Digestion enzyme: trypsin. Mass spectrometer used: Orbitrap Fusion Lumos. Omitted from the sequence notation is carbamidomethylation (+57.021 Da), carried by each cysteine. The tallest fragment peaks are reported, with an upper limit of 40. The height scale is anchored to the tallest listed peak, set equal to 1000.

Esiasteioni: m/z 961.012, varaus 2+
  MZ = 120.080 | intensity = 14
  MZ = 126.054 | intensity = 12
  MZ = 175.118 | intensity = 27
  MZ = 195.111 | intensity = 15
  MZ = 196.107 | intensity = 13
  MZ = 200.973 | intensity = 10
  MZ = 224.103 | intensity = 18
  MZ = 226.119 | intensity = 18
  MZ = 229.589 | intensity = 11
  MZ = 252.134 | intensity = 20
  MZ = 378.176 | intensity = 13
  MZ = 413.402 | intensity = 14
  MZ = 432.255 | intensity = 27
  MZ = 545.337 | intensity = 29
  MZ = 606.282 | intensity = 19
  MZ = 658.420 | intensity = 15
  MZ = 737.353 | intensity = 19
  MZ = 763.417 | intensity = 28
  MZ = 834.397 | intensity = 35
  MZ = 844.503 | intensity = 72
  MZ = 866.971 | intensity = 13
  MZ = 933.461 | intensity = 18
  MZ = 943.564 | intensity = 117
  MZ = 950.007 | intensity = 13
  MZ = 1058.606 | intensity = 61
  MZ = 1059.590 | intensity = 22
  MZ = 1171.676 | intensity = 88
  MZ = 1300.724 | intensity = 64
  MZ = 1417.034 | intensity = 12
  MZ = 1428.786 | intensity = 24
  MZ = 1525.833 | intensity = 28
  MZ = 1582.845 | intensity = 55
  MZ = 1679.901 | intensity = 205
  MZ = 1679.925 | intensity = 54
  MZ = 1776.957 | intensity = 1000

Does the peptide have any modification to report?
No, nothing to report.

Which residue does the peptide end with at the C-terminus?
R, arginine.

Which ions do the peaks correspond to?
y1 +R (175.118), y4 +GTV (432.255), y5 +L (545.337), y6 +L (658.420), y7 +W (844.503), y8 +V (943.564), y9 +D (1058.606), y10 +L (1171.676), y11 +E (1300.724), y12 +Q (1428.786), y13 +P (1525.833), y13(2+) (763.417), y14 +G (1582.845), y15 +P (1679.901), y16 +P (1776.957), b3-H2O (224.103), b5-H2O (378.176), int PP (195.111), int PQ (226.119), int PPG (252.134), int PPGPQE (606.282)

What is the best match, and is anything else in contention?
#1 GSPPGPQELDVWLLGTVR - 0.99